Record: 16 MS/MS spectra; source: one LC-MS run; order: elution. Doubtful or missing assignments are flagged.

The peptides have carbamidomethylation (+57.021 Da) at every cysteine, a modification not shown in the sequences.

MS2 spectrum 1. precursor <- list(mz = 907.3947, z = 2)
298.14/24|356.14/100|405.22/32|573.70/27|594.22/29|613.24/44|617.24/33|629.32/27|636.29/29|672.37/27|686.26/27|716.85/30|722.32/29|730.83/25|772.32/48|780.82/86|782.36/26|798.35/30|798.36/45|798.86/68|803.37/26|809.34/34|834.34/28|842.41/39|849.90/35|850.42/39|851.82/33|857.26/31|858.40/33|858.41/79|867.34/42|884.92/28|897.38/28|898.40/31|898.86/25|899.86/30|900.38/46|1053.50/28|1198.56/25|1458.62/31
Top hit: MSHSSSGSAS(+79.97)LSQVSPGK, 0.40 or MSHSSSGSASLSQVS(+79.97)PGK, 0.20 or MSHSSSGSASLS(+79.97)QVSPGK, 0.15 or MSHSSSGS(+79.97)ASLSQVSPGK, 0.10
The doubt is over which residue is modified.
Labelled peaks (first sequence): 356.14 b3+, 617.24 b6+, 798.35 y16++, 834.34 b17++, 858.41 precursor-H3PO4++, 898.40 precursor-H2O++, 1053.50 y10+, 1458.62 y15+

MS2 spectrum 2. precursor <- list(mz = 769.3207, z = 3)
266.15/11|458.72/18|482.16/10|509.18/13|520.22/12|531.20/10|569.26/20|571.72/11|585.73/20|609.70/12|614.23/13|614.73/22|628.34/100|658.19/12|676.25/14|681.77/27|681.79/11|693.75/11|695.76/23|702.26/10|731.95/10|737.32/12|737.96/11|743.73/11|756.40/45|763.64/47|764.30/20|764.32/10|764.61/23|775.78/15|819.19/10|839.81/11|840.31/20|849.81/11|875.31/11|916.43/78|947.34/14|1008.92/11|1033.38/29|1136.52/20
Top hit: YQHY(+79.97)GQQGQGYCQPDAAVR, 0.75 or Y(+79.97)QHYGQQGQGYCQPDAAVR, 0.10
The doubt is over which residue is modified.
Labelled peaks (first sequence): 266.15 y5++, 458.72 y8++, 509.18 int(QGYC), 585.73 b9++, 614.23 b10++, 628.34 y6+, 695.76 b11++, 756.40 y7+, 763.64 precursor-NH3+++, 775.78 b12++, 839.81 b13++, 840.31 b13++ iso1, 916.43 y8+, 1136.52 y10+

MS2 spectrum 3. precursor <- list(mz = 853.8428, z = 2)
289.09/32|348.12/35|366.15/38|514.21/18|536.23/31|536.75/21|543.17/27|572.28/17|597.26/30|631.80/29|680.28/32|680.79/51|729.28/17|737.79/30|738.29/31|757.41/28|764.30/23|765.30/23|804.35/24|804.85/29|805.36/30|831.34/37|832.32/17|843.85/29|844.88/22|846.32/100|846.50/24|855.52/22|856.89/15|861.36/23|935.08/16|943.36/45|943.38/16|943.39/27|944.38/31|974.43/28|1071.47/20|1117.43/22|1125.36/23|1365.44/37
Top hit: TMDAGCKPY(+79.97)MAPER, 0.90
Labelled peaks: 348.12 b3+, 536.23 y8++, 543.17 int(PY(+79.97)MA), 680.28 y11++, 729.28 y12-NH3++, 737.79 y12++, 738.29 y12++ iso1, 764.30 b7+, 804.85 precursor-H3PO4++, 846.32 y6+, 861.36 b8+, 943.38 y7+, 1071.47 y8+

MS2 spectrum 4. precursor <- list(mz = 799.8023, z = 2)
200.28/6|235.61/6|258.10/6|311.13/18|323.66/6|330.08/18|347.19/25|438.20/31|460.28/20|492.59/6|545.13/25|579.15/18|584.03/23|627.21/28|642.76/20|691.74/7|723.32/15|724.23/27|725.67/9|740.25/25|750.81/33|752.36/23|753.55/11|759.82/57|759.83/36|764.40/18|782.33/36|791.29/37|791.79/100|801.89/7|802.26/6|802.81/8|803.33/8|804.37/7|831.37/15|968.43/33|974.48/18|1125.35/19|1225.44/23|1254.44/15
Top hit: NY(+79.97)SADHY(+79.97)LQEAK, 0.85 or NYS(+79.97)ADHY(+79.97)LQEAK, 0.05
The doubt is over which residue is modified.
Labelled peaks (first sequence): 330.08 a2+, 347.19 y3+, 750.81 precursor-H3PO4++, 791.29 precursor-NH3++, 831.37 y6+, 968.43 y7+

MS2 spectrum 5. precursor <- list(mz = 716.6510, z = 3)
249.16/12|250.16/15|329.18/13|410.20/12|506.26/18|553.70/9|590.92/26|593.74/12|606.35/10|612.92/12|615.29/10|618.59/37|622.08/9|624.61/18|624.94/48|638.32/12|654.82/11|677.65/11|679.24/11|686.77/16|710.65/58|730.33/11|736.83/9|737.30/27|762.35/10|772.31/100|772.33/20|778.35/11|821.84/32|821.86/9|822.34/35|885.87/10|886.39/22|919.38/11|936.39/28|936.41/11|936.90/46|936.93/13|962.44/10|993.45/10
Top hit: YLTQVATGQPHEGSSY(+79.97)SSR, 0.75 or YLTQVATGQPHEGSSYS(+79.97)SR, 0.05
The doubt is over which residue is modified.
Labelled peaks (first sequence): 249.16 a2+, 506.26 b4+, 590.92 y16+++, 593.74 y10++, 624.61 y17+++, 654.82 b12-NH3++, 679.24 y5+, 710.65 precursor-H2O+++, 772.31 y14++, 821.84 y15++, 822.34 y15++ iso1, 885.87 y16++, 936.41 y17++

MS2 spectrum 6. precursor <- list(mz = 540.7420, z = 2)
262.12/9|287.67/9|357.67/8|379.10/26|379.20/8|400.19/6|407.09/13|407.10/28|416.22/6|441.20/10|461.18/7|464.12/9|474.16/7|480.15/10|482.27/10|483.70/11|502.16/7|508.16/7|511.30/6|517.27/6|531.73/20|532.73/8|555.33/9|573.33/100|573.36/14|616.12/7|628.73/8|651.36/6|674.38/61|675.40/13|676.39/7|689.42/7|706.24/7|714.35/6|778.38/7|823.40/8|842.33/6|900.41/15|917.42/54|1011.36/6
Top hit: YY(+79.97)TPTISR, 0.95
Labelled peaks: 379.10 a2+, 407.10 b2+, 480.15 a3+, 508.16 b3+, 531.73 precursor-H2O++, 555.33 y5-H2O+, 573.33 y5+, 674.38 y6+, 706.24 b5+, 917.42 y7+

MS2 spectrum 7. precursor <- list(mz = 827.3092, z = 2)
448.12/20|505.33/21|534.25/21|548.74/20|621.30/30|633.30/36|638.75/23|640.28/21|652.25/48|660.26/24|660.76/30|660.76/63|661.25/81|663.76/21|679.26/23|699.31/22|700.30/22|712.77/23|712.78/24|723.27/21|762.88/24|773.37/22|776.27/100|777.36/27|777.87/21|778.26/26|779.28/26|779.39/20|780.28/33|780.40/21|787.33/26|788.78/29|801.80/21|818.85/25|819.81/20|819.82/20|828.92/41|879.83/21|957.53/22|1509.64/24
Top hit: DNQNFCVPCY(+79.97)EK, 0.90
Labelled peaks: 712.78 y10++, 776.27 y5+, 779.28 b6+

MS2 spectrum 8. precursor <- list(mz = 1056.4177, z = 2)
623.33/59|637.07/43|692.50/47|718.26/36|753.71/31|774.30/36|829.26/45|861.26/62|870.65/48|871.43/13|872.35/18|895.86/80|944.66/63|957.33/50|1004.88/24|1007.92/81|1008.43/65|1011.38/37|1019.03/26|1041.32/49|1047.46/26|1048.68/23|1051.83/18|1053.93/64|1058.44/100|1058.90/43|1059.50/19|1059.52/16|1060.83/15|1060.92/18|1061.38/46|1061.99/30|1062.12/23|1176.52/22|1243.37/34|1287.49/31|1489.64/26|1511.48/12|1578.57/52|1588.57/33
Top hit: LHCIVTYCEY(+79.97)CQEEK, 0.85
Labelled peaks: 623.33 b5+, 1047.46 b8+, 1176.52 b9+, 1588.57 y11+

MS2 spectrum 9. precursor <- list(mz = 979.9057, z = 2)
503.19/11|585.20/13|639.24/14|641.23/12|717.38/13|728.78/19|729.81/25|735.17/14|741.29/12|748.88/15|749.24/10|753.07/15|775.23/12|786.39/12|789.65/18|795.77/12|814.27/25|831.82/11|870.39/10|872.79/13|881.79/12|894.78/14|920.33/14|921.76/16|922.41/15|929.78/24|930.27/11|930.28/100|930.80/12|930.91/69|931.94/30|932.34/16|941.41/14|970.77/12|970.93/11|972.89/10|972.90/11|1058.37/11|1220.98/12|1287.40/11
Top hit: DNWSSS(+79.97)DGKDDPIEVSK, 0.30 or DNWSS(+79.97)SDGKDDPIEVSK, 0.20 or DNWS(+79.97)SSDGKDDPIEVSK, 0.05
The doubt is over which residue is modified.
Labelled peaks (first sequence): 503.19 b4+, 930.91 precursor-H3PO4++, 1287.40 b11+

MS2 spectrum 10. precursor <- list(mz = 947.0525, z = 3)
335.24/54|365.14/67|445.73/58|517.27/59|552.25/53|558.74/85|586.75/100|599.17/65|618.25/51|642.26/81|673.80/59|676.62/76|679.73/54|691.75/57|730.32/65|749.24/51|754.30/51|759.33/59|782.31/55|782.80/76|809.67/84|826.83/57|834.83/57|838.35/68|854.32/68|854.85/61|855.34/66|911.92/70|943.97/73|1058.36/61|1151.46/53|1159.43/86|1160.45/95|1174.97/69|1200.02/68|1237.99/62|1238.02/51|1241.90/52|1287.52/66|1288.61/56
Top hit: unknown

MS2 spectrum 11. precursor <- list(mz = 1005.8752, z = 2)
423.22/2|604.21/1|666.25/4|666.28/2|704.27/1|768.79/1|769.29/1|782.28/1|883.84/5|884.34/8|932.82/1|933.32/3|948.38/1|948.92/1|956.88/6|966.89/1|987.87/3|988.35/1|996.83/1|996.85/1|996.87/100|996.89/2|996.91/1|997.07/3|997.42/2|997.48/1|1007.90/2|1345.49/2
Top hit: EDTEEY(+79.97)NLRDY(+79.97)FEK, 0.90
Labelled peaks: 423.22 y3+, 604.21 b5+, 666.25 y4+, 704.27 y9++, 768.79 y10++, 769.29 y10++ iso1, 883.84 y12++, 884.34 y12++ iso1, 932.82 b13++, 956.88 precursor-H3PO4++, 996.87 precursor-H2O++, 1345.49 b10+

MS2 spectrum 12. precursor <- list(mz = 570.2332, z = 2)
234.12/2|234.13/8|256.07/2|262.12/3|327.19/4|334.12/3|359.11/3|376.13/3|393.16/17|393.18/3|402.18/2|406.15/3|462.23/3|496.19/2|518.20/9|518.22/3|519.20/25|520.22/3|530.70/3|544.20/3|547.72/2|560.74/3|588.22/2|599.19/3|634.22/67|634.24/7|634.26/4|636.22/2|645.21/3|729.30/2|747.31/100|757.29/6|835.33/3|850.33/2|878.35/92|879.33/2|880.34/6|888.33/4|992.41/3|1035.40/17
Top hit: NFMIDTY(+79.97)R, 0.99
Labelled peaks: 234.13 a2+, 262.12 b2+, 376.13 b3-NH3+, 393.16 b3+, 519.20 y3+, 634.22 y4+, 729.30 y5-H2O+, 747.31 y5+, 878.35 y6+

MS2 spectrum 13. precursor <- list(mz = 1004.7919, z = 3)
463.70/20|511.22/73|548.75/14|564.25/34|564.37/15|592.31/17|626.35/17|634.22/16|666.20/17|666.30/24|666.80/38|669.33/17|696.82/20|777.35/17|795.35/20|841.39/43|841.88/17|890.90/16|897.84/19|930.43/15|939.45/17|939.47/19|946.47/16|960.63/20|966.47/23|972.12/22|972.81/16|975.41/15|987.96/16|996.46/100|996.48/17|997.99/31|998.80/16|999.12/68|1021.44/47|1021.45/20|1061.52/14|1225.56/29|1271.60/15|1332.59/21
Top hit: HGGSPQPLATT(+79.97)PLSQEPVNPPSEAS(+79.97)PTR, 0.65 or HGGSPQPLATTPLS(+79.97)QEPVNPPSEAS(+79.97)PTR, 0.10 or HGGSPQPLATT(+79.97)PLSQEPVNPPS(+79.97)EASPTR, 0.05 or HGGSPQPLATT(+79.97)PLSQEPVNPPSEASPT(+79.97)R, 0.05
The doubt is over which residue is modified.
Labelled peaks (first sequence): 511.22 y9++, 564.25 b6+, 592.31 int(PVNPPS), 666.30 y12++, 666.80 y12++ iso1, 669.33 b13++, 841.39 b16++, 930.43 b18-H2O++, 939.45 b18++, 946.47 b10+, 972.12 precursor-H3PO4+++, 987.96 b19-NH3++, 996.46 b19++, 998.80 precursor-H2O+++, 999.12 precursor-NH3+++, 1021.44 y9+, 1271.60 b25-H3PO4++

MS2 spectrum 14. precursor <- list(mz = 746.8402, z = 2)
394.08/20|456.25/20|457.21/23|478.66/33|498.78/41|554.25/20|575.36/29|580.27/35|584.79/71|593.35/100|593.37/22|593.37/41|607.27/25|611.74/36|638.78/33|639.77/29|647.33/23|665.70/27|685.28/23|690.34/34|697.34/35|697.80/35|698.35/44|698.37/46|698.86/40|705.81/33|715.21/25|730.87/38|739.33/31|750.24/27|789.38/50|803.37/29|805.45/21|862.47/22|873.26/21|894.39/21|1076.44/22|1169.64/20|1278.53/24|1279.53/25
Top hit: LTGDPDVLEY(+79.97)YK, 0.35 or LTGDPDVLEYY(+79.97)K, 0.20
The doubt is over which residue is modified.
Labelled peaks (first sequence): 639.77 y10++, 894.39 y6+, 1278.53 y10+, 1279.53 y10+ iso1

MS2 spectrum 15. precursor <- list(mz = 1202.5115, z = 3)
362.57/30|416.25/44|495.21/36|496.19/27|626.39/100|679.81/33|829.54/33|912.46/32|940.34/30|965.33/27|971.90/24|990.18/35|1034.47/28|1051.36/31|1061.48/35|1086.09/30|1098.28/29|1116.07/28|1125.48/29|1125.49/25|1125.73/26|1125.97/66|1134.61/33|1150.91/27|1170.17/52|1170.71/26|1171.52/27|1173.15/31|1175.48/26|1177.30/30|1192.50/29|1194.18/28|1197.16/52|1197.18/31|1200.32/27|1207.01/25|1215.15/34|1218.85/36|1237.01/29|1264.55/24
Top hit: YMAENPTAGVVQEEEEDNLEYDS(+79.97)DGNPIAPTK, 0.35 or YMAENPTAGVVQEEEEDNLEY(+79.97)DSDGNPIAPTK, 0.25
The doubt is over which residue is modified.
Labelled peaks (first sequence): 416.25 y4+, 626.39 y6+, 912.46 y9+, 1034.47 b10+, 1061.48 y10-H2O+, 1237.01 y21++

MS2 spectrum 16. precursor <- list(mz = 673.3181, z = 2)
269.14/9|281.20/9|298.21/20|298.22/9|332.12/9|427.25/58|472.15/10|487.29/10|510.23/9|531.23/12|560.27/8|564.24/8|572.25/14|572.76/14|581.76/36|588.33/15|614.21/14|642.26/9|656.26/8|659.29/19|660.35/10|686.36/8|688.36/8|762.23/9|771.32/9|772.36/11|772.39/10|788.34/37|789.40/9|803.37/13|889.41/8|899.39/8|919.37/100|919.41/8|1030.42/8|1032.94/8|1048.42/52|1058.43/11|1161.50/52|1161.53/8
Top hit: AILEMEQY(+79.97)IR, 0.99
Labelled peaks: 298.22 b3+, 427.25 b4+, 531.23 y3+, 572.25 y8-H2O++, 642.26 y4-NH3+, 659.29 y4+, 771.32 y5-NH3+, 788.34 y5+, 919.37 y6+, 1030.42 y7-H2O+, 1048.42 y7+, 1058.43 b8+, 1161.50 y8+

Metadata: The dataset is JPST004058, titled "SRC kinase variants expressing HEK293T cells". Sample source (organism): Homo sapiens. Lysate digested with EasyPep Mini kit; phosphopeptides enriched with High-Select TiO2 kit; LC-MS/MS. Sample details: strain: HEK293T; material: cell lysate; extract: TiO2 phosphopeptide enrichment. Cleavage enzyme: trypsin.